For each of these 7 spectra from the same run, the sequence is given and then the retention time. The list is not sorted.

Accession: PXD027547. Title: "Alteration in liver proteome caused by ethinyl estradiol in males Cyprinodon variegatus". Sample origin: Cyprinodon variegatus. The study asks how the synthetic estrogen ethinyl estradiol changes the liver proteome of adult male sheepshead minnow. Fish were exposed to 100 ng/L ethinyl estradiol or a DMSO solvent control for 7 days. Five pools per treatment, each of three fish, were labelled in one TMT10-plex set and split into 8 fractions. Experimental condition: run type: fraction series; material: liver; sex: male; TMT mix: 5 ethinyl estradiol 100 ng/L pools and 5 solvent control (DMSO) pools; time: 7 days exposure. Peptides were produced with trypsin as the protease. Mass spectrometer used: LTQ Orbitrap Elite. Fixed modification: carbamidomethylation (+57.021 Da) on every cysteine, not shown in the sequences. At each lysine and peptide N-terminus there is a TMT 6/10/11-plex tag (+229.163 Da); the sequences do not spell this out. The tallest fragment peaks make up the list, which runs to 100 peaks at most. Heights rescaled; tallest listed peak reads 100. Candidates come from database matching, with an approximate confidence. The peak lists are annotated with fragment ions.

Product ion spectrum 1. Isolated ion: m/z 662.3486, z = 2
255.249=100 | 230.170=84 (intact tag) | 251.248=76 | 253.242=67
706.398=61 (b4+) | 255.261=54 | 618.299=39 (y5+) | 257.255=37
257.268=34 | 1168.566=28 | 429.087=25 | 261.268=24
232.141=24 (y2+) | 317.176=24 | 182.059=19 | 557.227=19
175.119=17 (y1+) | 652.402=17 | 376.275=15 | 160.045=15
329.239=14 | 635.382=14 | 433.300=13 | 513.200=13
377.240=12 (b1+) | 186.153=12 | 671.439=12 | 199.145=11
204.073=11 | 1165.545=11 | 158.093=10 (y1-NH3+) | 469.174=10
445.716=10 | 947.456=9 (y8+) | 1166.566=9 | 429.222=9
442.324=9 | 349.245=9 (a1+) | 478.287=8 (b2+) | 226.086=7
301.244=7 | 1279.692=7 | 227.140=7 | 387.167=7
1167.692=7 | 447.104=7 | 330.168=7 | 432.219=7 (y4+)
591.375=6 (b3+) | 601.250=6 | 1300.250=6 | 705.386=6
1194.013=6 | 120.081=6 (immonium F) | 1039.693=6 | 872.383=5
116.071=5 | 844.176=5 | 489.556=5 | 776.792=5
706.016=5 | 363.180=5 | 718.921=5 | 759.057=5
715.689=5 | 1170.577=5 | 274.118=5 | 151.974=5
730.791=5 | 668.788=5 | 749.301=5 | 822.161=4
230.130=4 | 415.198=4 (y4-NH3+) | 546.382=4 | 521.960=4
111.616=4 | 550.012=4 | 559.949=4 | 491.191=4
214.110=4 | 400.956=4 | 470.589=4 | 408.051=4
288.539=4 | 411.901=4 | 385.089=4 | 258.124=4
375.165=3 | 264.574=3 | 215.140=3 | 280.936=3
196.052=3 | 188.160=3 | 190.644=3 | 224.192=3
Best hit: FTLDWAEGR, secure
Retention time: 137.6 min

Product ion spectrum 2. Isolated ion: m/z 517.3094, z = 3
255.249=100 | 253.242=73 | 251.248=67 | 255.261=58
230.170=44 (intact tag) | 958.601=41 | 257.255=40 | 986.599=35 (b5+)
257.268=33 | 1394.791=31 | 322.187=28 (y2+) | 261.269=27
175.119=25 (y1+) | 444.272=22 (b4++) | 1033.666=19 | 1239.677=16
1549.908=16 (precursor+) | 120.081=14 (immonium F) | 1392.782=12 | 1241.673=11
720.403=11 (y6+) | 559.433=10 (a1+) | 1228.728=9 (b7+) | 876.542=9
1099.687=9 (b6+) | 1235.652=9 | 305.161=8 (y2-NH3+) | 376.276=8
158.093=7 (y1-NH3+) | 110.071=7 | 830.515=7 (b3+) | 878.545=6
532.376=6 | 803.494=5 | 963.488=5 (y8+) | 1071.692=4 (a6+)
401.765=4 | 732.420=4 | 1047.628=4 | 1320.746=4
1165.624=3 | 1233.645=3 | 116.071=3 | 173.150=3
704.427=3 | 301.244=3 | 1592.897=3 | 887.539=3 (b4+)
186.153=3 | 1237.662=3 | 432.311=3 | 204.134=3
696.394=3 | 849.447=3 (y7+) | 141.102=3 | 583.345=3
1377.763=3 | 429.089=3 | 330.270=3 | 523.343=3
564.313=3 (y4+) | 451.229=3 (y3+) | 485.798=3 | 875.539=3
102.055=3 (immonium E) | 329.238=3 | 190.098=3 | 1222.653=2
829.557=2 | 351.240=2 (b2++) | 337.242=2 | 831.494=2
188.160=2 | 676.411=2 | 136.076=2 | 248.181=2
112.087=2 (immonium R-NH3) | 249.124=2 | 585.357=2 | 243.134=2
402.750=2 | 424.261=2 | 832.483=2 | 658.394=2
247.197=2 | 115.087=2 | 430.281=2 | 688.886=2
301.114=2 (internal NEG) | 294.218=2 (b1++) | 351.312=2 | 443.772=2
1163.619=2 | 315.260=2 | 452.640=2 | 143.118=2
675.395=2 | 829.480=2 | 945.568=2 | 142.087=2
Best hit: KNEGVIEFR, secure
Retention time: 78.1 min

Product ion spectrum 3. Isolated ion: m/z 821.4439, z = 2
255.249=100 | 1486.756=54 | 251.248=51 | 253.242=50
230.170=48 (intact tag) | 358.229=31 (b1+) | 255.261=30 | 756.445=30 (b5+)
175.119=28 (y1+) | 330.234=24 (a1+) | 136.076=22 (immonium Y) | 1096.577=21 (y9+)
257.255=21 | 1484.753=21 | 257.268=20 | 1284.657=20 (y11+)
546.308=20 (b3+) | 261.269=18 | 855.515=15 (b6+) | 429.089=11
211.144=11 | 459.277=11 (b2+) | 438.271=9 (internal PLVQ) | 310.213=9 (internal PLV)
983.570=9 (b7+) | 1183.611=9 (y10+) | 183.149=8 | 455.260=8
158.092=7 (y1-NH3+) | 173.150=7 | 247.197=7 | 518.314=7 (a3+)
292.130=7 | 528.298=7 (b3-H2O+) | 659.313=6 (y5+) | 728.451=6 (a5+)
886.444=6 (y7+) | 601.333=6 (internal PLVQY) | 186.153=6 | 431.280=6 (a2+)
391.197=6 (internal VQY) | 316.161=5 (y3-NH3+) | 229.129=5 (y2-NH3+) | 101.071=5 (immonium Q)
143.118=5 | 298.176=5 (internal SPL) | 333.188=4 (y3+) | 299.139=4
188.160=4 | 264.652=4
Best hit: QTSPLVQYYSAR, secure
Retention time: 98.3 min

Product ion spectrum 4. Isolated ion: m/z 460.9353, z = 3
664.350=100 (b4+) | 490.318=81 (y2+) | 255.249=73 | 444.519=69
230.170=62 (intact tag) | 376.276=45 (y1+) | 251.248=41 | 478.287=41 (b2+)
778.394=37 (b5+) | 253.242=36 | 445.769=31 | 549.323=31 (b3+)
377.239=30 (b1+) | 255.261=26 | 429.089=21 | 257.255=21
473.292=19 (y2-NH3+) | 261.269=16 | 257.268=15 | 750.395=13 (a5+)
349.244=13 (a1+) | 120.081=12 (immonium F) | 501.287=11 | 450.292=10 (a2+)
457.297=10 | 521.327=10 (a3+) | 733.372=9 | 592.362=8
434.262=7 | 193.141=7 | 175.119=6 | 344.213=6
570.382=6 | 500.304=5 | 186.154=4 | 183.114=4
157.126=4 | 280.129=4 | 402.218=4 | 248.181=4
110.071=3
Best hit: FTADNLNK, secure
Retention time: 92.7 min

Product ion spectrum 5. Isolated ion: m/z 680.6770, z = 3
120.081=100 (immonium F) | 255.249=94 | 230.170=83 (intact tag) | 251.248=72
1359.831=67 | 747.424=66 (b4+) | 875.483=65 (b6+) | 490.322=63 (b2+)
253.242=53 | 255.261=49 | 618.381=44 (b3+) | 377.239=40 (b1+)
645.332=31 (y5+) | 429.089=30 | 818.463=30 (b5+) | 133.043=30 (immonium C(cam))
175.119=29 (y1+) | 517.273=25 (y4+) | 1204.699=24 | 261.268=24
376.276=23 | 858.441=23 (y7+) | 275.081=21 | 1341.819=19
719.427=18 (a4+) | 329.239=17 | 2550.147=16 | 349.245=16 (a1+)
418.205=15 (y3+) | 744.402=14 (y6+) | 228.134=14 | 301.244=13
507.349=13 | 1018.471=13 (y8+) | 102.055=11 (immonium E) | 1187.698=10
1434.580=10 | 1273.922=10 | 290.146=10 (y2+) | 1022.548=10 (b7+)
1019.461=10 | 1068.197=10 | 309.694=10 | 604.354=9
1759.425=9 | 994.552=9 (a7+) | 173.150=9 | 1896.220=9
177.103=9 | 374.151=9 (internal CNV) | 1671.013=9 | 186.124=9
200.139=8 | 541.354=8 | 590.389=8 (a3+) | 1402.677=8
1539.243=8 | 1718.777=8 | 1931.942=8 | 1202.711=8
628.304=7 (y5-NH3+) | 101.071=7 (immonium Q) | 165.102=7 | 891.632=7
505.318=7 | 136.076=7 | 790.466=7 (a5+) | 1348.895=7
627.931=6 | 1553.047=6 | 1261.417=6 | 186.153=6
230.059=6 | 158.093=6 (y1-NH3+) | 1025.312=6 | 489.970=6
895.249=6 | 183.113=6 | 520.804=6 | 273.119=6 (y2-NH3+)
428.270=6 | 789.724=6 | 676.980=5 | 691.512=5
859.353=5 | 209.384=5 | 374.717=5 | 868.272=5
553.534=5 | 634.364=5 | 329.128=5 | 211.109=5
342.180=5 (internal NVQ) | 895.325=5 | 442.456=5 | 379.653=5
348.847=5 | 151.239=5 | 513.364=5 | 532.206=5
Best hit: FIQEAGFCNVQVQDR, secure
Retention time: 122.3 min

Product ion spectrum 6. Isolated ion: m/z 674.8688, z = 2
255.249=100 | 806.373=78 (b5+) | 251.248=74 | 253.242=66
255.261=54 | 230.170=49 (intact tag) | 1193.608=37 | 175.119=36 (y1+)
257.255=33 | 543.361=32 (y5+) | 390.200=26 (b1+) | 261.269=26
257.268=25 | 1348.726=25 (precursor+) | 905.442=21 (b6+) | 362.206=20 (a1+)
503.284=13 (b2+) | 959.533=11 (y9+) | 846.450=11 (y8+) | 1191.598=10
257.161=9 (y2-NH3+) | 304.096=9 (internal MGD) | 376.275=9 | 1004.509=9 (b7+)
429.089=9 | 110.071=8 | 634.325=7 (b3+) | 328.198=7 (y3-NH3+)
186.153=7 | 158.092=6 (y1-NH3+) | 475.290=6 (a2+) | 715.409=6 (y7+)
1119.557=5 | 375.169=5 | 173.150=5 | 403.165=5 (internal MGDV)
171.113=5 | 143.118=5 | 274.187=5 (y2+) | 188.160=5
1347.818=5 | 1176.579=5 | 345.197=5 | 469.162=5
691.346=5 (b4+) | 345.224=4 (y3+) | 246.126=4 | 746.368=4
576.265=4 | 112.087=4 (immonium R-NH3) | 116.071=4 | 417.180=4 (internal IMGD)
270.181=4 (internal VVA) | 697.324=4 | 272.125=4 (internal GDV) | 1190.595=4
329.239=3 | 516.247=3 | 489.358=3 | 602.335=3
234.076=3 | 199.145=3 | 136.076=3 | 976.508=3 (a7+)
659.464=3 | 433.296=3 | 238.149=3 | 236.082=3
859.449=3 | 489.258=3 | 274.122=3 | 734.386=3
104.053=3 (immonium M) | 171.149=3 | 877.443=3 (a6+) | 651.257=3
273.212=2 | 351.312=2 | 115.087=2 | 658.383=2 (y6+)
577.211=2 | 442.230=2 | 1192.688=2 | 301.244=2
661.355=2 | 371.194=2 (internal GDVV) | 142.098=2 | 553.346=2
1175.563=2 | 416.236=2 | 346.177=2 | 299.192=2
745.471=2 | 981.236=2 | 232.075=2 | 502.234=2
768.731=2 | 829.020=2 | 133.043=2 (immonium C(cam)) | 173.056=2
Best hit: CIMGDVVAVR, secure
Retention time: 107.8 min

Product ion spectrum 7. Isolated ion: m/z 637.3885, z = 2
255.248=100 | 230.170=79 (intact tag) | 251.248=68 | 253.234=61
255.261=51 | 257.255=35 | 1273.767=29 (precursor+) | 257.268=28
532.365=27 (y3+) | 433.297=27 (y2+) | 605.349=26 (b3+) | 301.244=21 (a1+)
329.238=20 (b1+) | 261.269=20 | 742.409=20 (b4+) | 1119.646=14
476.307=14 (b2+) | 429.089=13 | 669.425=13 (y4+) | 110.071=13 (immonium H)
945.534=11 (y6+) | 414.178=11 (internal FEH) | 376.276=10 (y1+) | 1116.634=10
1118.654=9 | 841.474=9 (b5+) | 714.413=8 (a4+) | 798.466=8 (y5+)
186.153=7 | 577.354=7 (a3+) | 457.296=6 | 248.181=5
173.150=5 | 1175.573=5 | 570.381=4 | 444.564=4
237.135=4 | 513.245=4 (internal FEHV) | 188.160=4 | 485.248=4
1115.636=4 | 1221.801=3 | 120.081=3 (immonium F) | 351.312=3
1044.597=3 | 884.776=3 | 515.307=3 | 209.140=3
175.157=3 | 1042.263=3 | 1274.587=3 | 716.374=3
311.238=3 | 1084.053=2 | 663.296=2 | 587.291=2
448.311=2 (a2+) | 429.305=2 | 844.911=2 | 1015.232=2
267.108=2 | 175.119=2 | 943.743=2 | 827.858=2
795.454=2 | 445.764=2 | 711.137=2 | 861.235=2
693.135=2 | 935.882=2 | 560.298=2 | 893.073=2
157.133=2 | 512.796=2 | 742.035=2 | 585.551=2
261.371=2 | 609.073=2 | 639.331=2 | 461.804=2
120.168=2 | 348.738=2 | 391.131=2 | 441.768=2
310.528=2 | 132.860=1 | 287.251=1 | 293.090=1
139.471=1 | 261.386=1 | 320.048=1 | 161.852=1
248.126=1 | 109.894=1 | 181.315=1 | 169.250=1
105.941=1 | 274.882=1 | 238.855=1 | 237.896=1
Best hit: VFEHVGK, secure
Retention time: 74.0 min